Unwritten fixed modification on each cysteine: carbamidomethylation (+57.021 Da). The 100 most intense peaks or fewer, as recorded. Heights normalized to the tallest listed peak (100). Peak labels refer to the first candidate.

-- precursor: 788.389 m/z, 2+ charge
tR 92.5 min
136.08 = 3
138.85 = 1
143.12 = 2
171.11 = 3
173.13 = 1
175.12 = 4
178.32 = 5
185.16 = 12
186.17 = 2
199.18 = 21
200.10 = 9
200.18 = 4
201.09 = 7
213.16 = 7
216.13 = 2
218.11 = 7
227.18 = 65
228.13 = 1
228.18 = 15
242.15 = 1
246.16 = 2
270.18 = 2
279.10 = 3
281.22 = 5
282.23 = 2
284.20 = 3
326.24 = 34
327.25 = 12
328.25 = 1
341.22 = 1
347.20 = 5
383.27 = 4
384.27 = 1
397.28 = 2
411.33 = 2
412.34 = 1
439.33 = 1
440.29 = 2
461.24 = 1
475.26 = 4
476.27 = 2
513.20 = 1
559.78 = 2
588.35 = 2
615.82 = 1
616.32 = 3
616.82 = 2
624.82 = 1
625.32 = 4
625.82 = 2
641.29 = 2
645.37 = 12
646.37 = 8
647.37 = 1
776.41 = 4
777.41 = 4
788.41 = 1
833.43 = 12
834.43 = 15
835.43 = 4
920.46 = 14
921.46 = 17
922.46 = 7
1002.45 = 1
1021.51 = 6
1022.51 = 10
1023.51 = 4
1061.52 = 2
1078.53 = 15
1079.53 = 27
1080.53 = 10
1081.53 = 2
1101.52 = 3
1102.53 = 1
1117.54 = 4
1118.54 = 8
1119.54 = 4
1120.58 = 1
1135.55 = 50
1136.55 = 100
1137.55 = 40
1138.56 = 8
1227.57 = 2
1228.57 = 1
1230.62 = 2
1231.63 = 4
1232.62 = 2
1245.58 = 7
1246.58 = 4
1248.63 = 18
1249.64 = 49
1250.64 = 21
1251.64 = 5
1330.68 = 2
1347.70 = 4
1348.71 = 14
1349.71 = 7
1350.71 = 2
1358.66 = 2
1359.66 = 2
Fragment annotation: 218.11 -> y2+ +QA, 279.10 -> b2+ +YD, 513.20 -> b4+ +FS, 641.29 -> b5+ +K, 1002.45 -> b8+ +PYT, 1101.52 -> b9+ +V, 1245.58 -> b11+ +SG, 1358.66 -> b12+ +I, 200.10 -> y2-H2O+, 201.09 -> y2-NH3+, 1227.57 -> b11-H2O+, 136.08 -> imm Y, 1102.53 -> b9+ M+1, 1228.57 -> b11-H2O+ M+1, 1246.58 -> b11+ M+1, 1359.66 -> b12+ M+1
Likeliest peptide: YDFSKPYTVSGIQA, fairly high, 90%
Modified residues: none | Matched intensity: 7% | Bond coverage: 7 of 13 | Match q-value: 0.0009 | Measured neutral mass: 1574.763 Da | Stretches of unproven order: Y1-D2, F3-S4, P6-T8, S10-G11, Q13-A14

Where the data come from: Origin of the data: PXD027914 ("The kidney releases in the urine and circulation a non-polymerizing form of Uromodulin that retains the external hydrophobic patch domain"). Recorded for this sample: organism: Homo sapiens; method: Orbitrap Fusion Lumos, trypsin digest, EThcD. Digestion protease: trypsin. Fragmented using HCD.